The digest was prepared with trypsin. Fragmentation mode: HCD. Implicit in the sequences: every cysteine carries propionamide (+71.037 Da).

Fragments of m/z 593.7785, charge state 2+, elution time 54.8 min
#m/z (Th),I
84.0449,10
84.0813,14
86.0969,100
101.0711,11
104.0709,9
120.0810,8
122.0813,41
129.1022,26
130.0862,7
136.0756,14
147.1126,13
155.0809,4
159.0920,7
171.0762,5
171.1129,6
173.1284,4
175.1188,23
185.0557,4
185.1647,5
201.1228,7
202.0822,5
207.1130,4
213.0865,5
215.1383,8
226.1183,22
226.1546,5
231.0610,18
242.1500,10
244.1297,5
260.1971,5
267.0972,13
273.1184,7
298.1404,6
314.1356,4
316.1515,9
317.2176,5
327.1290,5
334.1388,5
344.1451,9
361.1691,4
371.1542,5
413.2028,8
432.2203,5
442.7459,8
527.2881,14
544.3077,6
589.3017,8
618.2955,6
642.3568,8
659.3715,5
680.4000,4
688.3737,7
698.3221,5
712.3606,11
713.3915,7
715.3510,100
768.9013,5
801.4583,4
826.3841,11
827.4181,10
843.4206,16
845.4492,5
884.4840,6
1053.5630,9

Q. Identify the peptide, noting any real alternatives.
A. N(+0.98)DIQPWQER, probability 0.98

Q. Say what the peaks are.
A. 84.0449 imm E-H2O | 86.0969 imm L/I | 101.0711 imm Q | 159.0920 imm W | 175.1188 y1 | 226.1183 int QP | 231.0610 b2 | 242.1500 int IQ | 316.1515 a3 | 344.1451 b3 | 413.2028 y6-H2O^2+ | 432.2203 y3 | 618.2955 y4 | 698.3221 y5-NH3 | 715.3510 y5 | 826.3841 y6-NH3

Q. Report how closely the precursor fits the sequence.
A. The m/z should be 593.7780 in theory, so the error is +0.8 ppm.

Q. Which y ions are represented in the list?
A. y1, y3, y4 and y5.

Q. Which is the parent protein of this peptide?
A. Photosystem II CP43 reaction center protein (psbC, G9FIC1, Phaeocystis antarctica), residues 380 to 388 (shared; other genes: 1).

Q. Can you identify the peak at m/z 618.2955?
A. The signal at m/z 618.2955 corresponds to y4, namely the last 4 residues (WQER), charge 1+.